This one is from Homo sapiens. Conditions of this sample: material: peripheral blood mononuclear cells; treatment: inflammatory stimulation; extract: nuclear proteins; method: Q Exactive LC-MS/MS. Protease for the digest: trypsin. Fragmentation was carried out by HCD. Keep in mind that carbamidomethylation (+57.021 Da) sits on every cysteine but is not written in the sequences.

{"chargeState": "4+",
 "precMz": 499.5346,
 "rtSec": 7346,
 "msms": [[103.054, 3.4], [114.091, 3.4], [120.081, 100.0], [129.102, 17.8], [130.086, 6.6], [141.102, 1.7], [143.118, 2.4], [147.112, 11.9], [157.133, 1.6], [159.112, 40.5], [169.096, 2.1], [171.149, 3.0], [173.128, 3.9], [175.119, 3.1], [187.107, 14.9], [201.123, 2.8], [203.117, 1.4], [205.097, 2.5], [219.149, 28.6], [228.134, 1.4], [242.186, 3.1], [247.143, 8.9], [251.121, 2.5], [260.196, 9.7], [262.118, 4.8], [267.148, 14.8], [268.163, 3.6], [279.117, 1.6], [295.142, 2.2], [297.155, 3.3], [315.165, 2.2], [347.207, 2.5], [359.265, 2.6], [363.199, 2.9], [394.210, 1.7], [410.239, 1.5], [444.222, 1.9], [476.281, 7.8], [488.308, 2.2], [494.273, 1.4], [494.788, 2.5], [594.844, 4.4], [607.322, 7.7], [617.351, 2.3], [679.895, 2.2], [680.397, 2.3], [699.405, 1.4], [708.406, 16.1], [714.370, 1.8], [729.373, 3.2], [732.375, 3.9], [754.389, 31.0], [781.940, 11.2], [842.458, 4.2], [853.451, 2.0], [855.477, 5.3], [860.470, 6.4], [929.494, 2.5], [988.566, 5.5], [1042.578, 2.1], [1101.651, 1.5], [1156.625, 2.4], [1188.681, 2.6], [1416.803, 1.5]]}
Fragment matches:
- immonium F, 120.081
- y1-H2O, 129.102
- y1-NH3, 130.086
- y1, 147.112
- a2, 159.112
- b2-H2O, 169.096
- int. LS-CO, 173.128
- b2, 187.107
- int. LS, 201.123
- int. FG, 205.097
- int. VF-CO, 219.149
- int. GGL, 228.134
- y2-H2O, 242.186
- int. VF, 247.143
- y2, 260.196
- int. FGG, 262.118
- int. FF-CO, 267.148
- b3-H2O, 268.163
- int. FF, 295.142
- int. GGLS, 315.165
- y3, 359.265
- int. VFF, 394.210
- y4, 488.308
- y8(2+), 494.788
- y10(2+), 594.844
- y5, 617.351
- y12(2+), 679.895
- y12(2+) M+1, 680.397
- y13-H2O(2+), 699.405
- y13(2+), 708.406
- y6-H2O, 714.370
- y6, 732.375
- y14(2+), 781.940
- y7-H2O, 842.458
- y15(2+), 855.477
- y7, 860.470
- y8, 988.566
- y9, 1101.651
- y10, 1188.681
Top candidate: VSVFFGGLSIKKDEEVLK
Match confidence: confident, 99%
Lower-ranked matches: nothing close
Monoisotopic mass: 1994.1088 Da | Error: +0.2 ppm | Cleavages seen: 15 of 17 | Measured neutral mass: 1994.109 Da | Residues the ladder does not order: V1-S2, G7-L8